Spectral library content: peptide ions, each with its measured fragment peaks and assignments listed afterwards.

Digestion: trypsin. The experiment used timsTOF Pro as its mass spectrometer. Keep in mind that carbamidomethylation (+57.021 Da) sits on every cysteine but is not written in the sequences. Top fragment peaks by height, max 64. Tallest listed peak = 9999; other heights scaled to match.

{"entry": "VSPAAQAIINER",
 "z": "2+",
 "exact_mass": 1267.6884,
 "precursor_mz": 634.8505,
 "peaks": [
  {"mz": 300.172, "intensity": 510},
  {"mz": 310.156, "intensity": 469},
  {"mz": 327.167, "intensity": 1015, "assignment": "int(SPAA)"},
  {"mz": 336.119, "intensity": 544},
  {"mz": 342.179, "intensity": 686},
  {"mz": 355.192, "intensity": 468, "assignment": "b4"},
  {"mz": 368.193, "intensity": 931, "assignment": "int(PAAQ)"},
  {"mz": 384.223, "intensity": 394, "assignment": "int(AQAI)"},
  {"mz": 415.940, "intensity": 415},
  {"mz": 418.205, "intensity": 1280, "assignment": "y3"},
  {"mz": 427.232, "intensity": 423},
  {"mz": 430.169, "intensity": 652},
  {"mz": 446.624, "intensity": 529},
  {"mz": 448.252, "intensity": 539},
  {"mz": 449.153, "intensity": 659},
  {"mz": 452.090, "intensity": 545},
  {"mz": 465.255, "intensity": 456},
  {"mz": 479.213, "intensity": 568},
  {"mz": 483.638, "intensity": 565},
  {"mz": 485.269, "intensity": 413},
  {"mz": 488.183, "intensity": 753},
  {"mz": 508.746, "intensity": 508},
  {"mz": 512.657, "intensity": 1246},
  {"mz": 520.639, "intensity": 2125},
  {"mz": 524.300, "intensity": 919},
  {"mz": 526.270, "intensity": 633},
  {"mz": 531.290, "intensity": 1957, "assignment": "y4"},
  {"mz": 533.295, "intensity": 1088, "assignment": "y10-NH3^2"},
  {"mz": 548.646, "intensity": 377},
  {"mz": 552.645, "intensity": 653},
  {"mz": 554.292, "intensity": 582, "assignment": "b6"},
  {"mz": 592.287, "intensity": 646},
  {"mz": 594.637, "intensity": 705},
  {"mz": 607.314, "intensity": 541, "assignment": "b7-H2O"},
  {"mz": 640.337, "intensity": 519},
  {"mz": 643.920, "intensity": 364},
  {"mz": 644.368, "intensity": 2138, "assignment": "y5"},
  {"mz": 651.378, "intensity": 360},
  {"mz": 715.401, "intensity": 8207, "assignment": "y6"},
  {"mz": 740.378, "intensity": 338},
  {"mz": 746.379, "intensity": 677},
  {"mz": 760.355, "intensity": 466},
  {"mz": 770.351, "intensity": 480},
  {"mz": 807.330, "intensity": 762},
  {"mz": 814.460, "intensity": 379},
  {"mz": 826.428, "intensity": 878, "assignment": "y7-NH3"},
  {"mz": 827.331, "intensity": 487},
  {"mz": 832.464, "intensity": 718},
  {"mz": 843.459, "intensity": 9179, "assignment": "y7"},
  {"mz": 845.467, "intensity": 734},
  {"mz": 855.424, "intensity": 696},
  {"mz": 880.472, "intensity": 452},
  {"mz": 908.358, "intensity": 604},
  {"mz": 914.500, "intensity": 6811, "assignment": "y8"},
  {"mz": 917.508, "intensity": 478},
  {"mz": 943.447, "intensity": 353},
  {"mz": 985.542, "intensity": 4760, "assignment": "y9"},
  {"mz": 1040.508, "intensity": 660},
  {"mz": 1082.597, "intensity": 9999, "assignment": "y10"},
  {"mz": 1097.531, "intensity": 557},
  {"mz": 1169.620, "intensity": 3371, "assignment": "y11"},
  {"mz": 1249.642, "intensity": 2374},
  {"mz": 1252.475, "intensity": 1047},
  {"mz": 1267.616, "intensity": 1777}
]}
Match confidence: very high, 99%

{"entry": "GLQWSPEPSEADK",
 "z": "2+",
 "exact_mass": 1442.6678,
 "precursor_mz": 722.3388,
 "peaks": [
  {"mz": 245.116, "intensity": 677, "assignment": "y2-NH3"},
  {"mz": 288.157, "intensity": 352},
  {"mz": 299.163, "intensity": 790},
  {"mz": 306.114, "intensity": 341},
  {"mz": 323.172, "intensity": 811},
  {"mz": 329.184, "intensity": 577},
  {"mz": 331.145, "intensity": 995},
  {"mz": 386.204, "intensity": 569},
  {"mz": 399.209, "intensity": 723},
  {"mz": 425.211, "intensity": 608},
  {"mz": 437.201, "intensity": 465},
  {"mz": 457.256, "intensity": 365, "assignment": "a4"},
  {"mz": 468.220, "intensity": 644, "assignment": "b4-NH3"},
  {"mz": 470.241, "intensity": 384},
  {"mz": 480.217, "intensity": 828, "assignment": "y9^2"},
  {"mz": 485.250, "intensity": 1054, "assignment": "b4"},
  {"mz": 528.260, "intensity": 687},
  {"mz": 529.270, "intensity": 363},
  {"mz": 543.193, "intensity": 878},
  {"mz": 554.266, "intensity": 639, "assignment": "b5-H2O"},
  {"mz": 556.326, "intensity": 258},
  {"mz": 572.288, "intensity": 685, "assignment": "b5"},
  {"mz": 577.558, "intensity": 388},
  {"mz": 593.562, "intensity": 296},
  {"mz": 596.562, "intensity": 445},
  {"mz": 600.284, "intensity": 499},
  {"mz": 609.197, "intensity": 597},
  {"mz": 613.120, "intensity": 771},
  {"mz": 614.684, "intensity": 347},
  {"mz": 619.268, "intensity": 666},
  {"mz": 628.284, "intensity": 705, "assignment": "y6-H2O"},
  {"mz": 628.783, "intensity": 2881, "assignment": "y11-NH3^2"},
  {"mz": 637.289, "intensity": 569, "assignment": "y11^2"},
  {"mz": 641.554, "intensity": 297},
  {"mz": 644.834, "intensity": 280},
  {"mz": 646.304, "intensity": 1933, "assignment": "y6"},
  {"mz": 647.739, "intensity": 280},
  {"mz": 648.805, "intensity": 1089},
  {"mz": 668.650, "intensity": 1346},
  {"mz": 669.332, "intensity": 393, "assignment": "b6"},
  {"mz": 676.250, "intensity": 906},
  {"mz": 698.301, "intensity": 399},
  {"mz": 715.399, "intensity": 421},
  {"mz": 757.339, "intensity": 557, "assignment": "y7-H2O"},
  {"mz": 777.732, "intensity": 453},
  {"mz": 798.380, "intensity": 1155, "assignment": "b7"},
  {"mz": 804.379, "intensity": 484},
  {"mz": 872.396, "intensity": 9999, "assignment": "y8"},
  {"mz": 875.413, "intensity": 608},
  {"mz": 897.508, "intensity": 743},
  {"mz": 920.312, "intensity": 991},
  {"mz": 941.420, "intensity": 361, "assignment": "y9-H2O"},
  {"mz": 959.426, "intensity": 6869, "assignment": "y9"},
  {"mz": 961.431, "intensity": 792},
  {"mz": 1029.374, "intensity": 641},
  {"mz": 1070.516, "intensity": 747},
  {"mz": 1105.446, "intensity": 460},
  {"mz": 1109.572, "intensity": 1761},
  {"mz": 1111.765, "intensity": 447},
  {"mz": 1116.480, "intensity": 731},
  {"mz": 1128.493, "intensity": 547, "assignment": "y10-NH3"},
  {"mz": 1145.504, "intensity": 5546, "assignment": "y10"},
  {"mz": 1255.547, "intensity": 597, "assignment": "y11-H2O"},
  {"mz": 1425.660, "intensity": 3278}
]}
Match confidence: very high, 99%

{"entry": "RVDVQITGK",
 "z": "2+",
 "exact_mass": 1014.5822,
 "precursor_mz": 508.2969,
 "peaks": [
  {"mz": 262.161, "intensity": 207},
  {"mz": 305.182, "intensity": 270, "assignment": "y3"},
  {"mz": 354.173, "intensity": 208, "assignment": "b3-NH3"},
  {"mz": 371.201, "intensity": 527, "assignment": "b3"},
  {"mz": 384.724, "intensity": 302},
  {"mz": 397.777, "intensity": 163},
  {"mz": 406.733, "intensity": 255, "assignment": "b7^2"},
  {"mz": 410.794, "intensity": 199},
  {"mz": 442.285, "intensity": 144},
  {"mz": 454.279, "intensity": 153},
  {"mz": 466.262, "intensity": 151},
  {"mz": 470.268, "intensity": 980, "assignment": "b4"},
  {"mz": 470.358, "intensity": 168},
  {"mz": 479.783, "intensity": 212},
  {"mz": 487.296, "intensity": 414},
  {"mz": 490.776, "intensity": 170},
  {"mz": 499.295, "intensity": 254, "assignment": "precursor-H2O^2"},
  {"mz": 546.333, "intensity": 158, "assignment": "y5"},
  {"mz": 553.311, "intensity": 159},
  {"mz": 555.301, "intensity": 151},
  {"mz": 570.339, "intensity": 356},
  {"mz": 581.305, "intensity": 399, "assignment": "b5-NH3"},
  {"mz": 593.303, "intensity": 141},
  {"mz": 597.349, "intensity": 167},
  {"mz": 598.328, "intensity": 4289, "assignment": "b5"},
  {"mz": 622.261, "intensity": 150},
  {"mz": 627.386, "intensity": 138, "assignment": "y6-H2O"},
  {"mz": 645.374, "intensity": 219},
  {"mz": 645.398, "intensity": 138, "assignment": "y6"},
  {"mz": 666.392, "intensity": 152},
  {"mz": 672.212, "intensity": 141},
  {"mz": 683.414, "intensity": 1933, "assignment": "a6"},
  {"mz": 683.434, "intensity": 766},
  {"mz": 683.565, "intensity": 154},
  {"mz": 694.385, "intensity": 486, "assignment": "b6-NH3"},
  {"mz": 694.415, "intensity": 202},
  {"mz": 711.407, "intensity": 2057, "assignment": "b6"},
  {"mz": 712.426, "intensity": 352},
  {"mz": 725.451, "intensity": 176},
  {"mz": 728.433, "intensity": 168},
  {"mz": 760.408, "intensity": 430, "assignment": "y7"},
  {"mz": 764.431, "intensity": 236},
  {"mz": 768.423, "intensity": 270},
  {"mz": 768.473, "intensity": 956},
  {"mz": 784.464, "intensity": 878, "assignment": "a7"},
  {"mz": 785.224, "intensity": 171},
  {"mz": 789.427, "intensity": 143},
  {"mz": 791.118, "intensity": 159},
  {"mz": 794.449, "intensity": 299, "assignment": "b7-H2O"},
  {"mz": 795.434, "intensity": 753, "assignment": "b7-NH3"},
  {"mz": 812.452, "intensity": 1192, "assignment": "b7"},
  {"mz": 859.487, "intensity": 602, "assignment": "y8"},
  {"mz": 862.461, "intensity": 149},
  {"mz": 869.480, "intensity": 1723, "assignment": "b8"},
  {"mz": 885.479, "intensity": 154},
  {"mz": 886.475, "intensity": 563},
  {"mz": 886.920, "intensity": 135},
  {"mz": 956.564, "intensity": 154},
  {"mz": 958.547, "intensity": 149},
  {"mz": 998.566, "intensity": 660},
  {"mz": 1015.587, "intensity": 9999, "assignment": "precursor"},
  {"mz": 1017.597, "intensity": 1075},
  {"mz": 1107.636, "intensity": 220},
  {"mz": 1683.058, "intensity": 534}
]}
Match confidence: very high, 99%

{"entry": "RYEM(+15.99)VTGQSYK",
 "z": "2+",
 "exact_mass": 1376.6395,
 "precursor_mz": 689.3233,
 "peaks": [
  {"mz": 289.624, "intensity": 156},
  {"mz": 329.150, "intensity": 130},
  {"mz": 390.688, "intensity": 174},
  {"mz": 397.211, "intensity": 167, "assignment": "y3"},
  {"mz": 449.206, "intensity": 173, "assignment": "b3"},
  {"mz": 520.748, "intensity": 115, "assignment": "y9-H2O^2"},
  {"mz": 526.223, "intensity": 145, "assignment": "b9-NH3^2"},
  {"mz": 527.702, "intensity": 151},
  {"mz": 536.237, "intensity": 142},
  {"mz": 561.273, "intensity": 141},
  {"mz": 565.597, "intensity": 115},
  {"mz": 571.265, "intensity": 134},
  {"mz": 577.310, "intensity": 163},
  {"mz": 586.559, "intensity": 120},
  {"mz": 590.798, "intensity": 186},
  {"mz": 596.248, "intensity": 241, "assignment": "b4"},
  {"mz": 605.303, "intensity": 264},
  {"mz": 632.316, "intensity": 118},
  {"mz": 642.536, "intensity": 136},
  {"mz": 643.811, "intensity": 134},
  {"mz": 649.331, "intensity": 110},
  {"mz": 650.820, "intensity": 117},
  {"mz": 656.308, "intensity": 164},
  {"mz": 658.122, "intensity": 146},
  {"mz": 659.809, "intensity": 163},
  {"mz": 671.308, "intensity": 166},
  {"mz": 680.814, "intensity": 177, "assignment": "precursor-NH3^2"},
  {"mz": 683.335, "intensity": 429, "assignment": "y6"},
  {"mz": 684.356, "intensity": 179},
  {"mz": 695.312, "intensity": 369, "assignment": "b5"},
  {"mz": 719.373, "intensity": 135},
  {"mz": 732.359, "intensity": 130},
  {"mz": 782.408, "intensity": 134, "assignment": "y7"},
  {"mz": 796.369, "intensity": 244, "assignment": "b6"},
  {"mz": 809.378, "intensity": 218},
  {"mz": 823.419, "intensity": 128},
  {"mz": 853.402, "intensity": 155, "assignment": "b7"},
  {"mz": 866.431, "intensity": 105},
  {"mz": 889.440, "intensity": 112},
  {"mz": 890.458, "intensity": 219},
  {"mz": 937.432, "intensity": 109},
  {"mz": 981.440, "intensity": 146, "assignment": "b8"},
  {"mz": 1050.464, "intensity": 428, "assignment": "b9-H2O"},
  {"mz": 1068.468, "intensity": 417, "assignment": "b9"},
  {"mz": 1069.496, "intensity": 108},
  {"mz": 1140.524, "intensity": 123},
  {"mz": 1199.546, "intensity": 152},
  {"mz": 1231.528, "intensity": 188, "assignment": "b10"},
  {"mz": 1313.643, "intensity": 2937},
  {"mz": 1359.616, "intensity": 491},
  {"mz": 1362.604, "intensity": 727},
  {"mz": 1377.641, "intensity": 9999, "assignment": "precursor"},
  {"mz": 1379.649, "intensity": 336},
  {"mz": 1380.890, "intensity": 241}
]}
Match confidence: very high, 99%

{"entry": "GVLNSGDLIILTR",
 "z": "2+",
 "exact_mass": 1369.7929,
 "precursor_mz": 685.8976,
 "peaks": [
  {"mz": 228.136, "intensity": 750, "assignment": "int(LN)"},
  {"mz": 272.188, "intensity": 742},
  {"mz": 276.165, "intensity": 841, "assignment": "y2"},
  {"mz": 311.105, "intensity": 1212},
  {"mz": 339.201, "intensity": 1276},
  {"mz": 375.127, "intensity": 633},
  {"mz": 389.249, "intensity": 2171, "assignment": "y3"},
  {"mz": 412.181, "intensity": 519},
  {"mz": 443.194, "intensity": 954},
  {"mz": 444.256, "intensity": 539},
  {"mz": 453.238, "intensity": 616, "assignment": "b5-H2O"},
  {"mz": 488.259, "intensity": 684},
  {"mz": 497.209, "intensity": 642},
  {"mz": 502.334, "intensity": 3249, "assignment": "y4"},
  {"mz": 515.636, "intensity": 685},
  {"mz": 525.272, "intensity": 1048},
  {"mz": 533.799, "intensity": 630},
  {"mz": 535.619, "intensity": 734},
  {"mz": 549.321, "intensity": 1844},
  {"mz": 551.821, "intensity": 731},
  {"mz": 551.967, "intensity": 590},
  {"mz": 554.602, "intensity": 569},
  {"mz": 559.569, "intensity": 540},
  {"mz": 571.344, "intensity": 768},
  {"mz": 582.285, "intensity": 759},
  {"mz": 586.587, "intensity": 1037},
  {"mz": 590.346, "intensity": 911},
  {"mz": 599.347, "intensity": 1472, "assignment": "y11-NH3^2"},
  {"mz": 604.564, "intensity": 838},
  {"mz": 607.862, "intensity": 968, "assignment": "y11^2"},
  {"mz": 615.418, "intensity": 2153, "assignment": "y5"},
  {"mz": 615.971, "intensity": 568},
  {"mz": 626.277, "intensity": 544, "assignment": "b7-NH3"},
  {"mz": 627.281, "intensity": 1289},
  {"mz": 644.314, "intensity": 538},
  {"mz": 650.342, "intensity": 699},
  {"mz": 676.898, "intensity": 564, "assignment": "precursor-H2O^2"},
  {"mz": 677.392, "intensity": 1844, "assignment": "precursor-NH3^2"},
  {"mz": 693.341, "intensity": 671},
  {"mz": 728.390, "intensity": 602},
  {"mz": 728.506, "intensity": 3496, "assignment": "y6"},
  {"mz": 738.360, "intensity": 796},
  {"mz": 766.405, "intensity": 620},
  {"mz": 796.451, "intensity": 653},
  {"mz": 833.444, "intensity": 762},
  {"mz": 843.524, "intensity": 3552, "assignment": "y7"},
  {"mz": 867.445, "intensity": 590},
  {"mz": 900.545, "intensity": 5346, "assignment": "y8"},
  {"mz": 902.550, "intensity": 2644},
  {"mz": 905.318, "intensity": 870},
  {"mz": 937.520, "intensity": 572},
  {"mz": 979.560, "intensity": 564},
  {"mz": 982.552, "intensity": 532, "assignment": "b10"},
  {"mz": 987.574, "intensity": 6401, "assignment": "y9"},
  {"mz": 1079.641, "intensity": 616},
  {"mz": 1084.592, "intensity": 1493, "assignment": "y10-NH3"},
  {"mz": 1101.624, "intensity": 9999, "assignment": "y10"},
  {"mz": 1112.564, "intensity": 597},
  {"mz": 1158.677, "intensity": 680},
  {"mz": 1195.784, "intensity": 2085},
  {"mz": 1196.701, "intensity": 520, "assignment": "b12"},
  {"mz": 1197.692, "intensity": 1788, "assignment": "y11-NH3"},
  {"mz": 1214.718, "intensity": 560, "assignment": "y11"},
  {"mz": 1215.704, "intensity": 1916}
]}
Match confidence: very high, 99%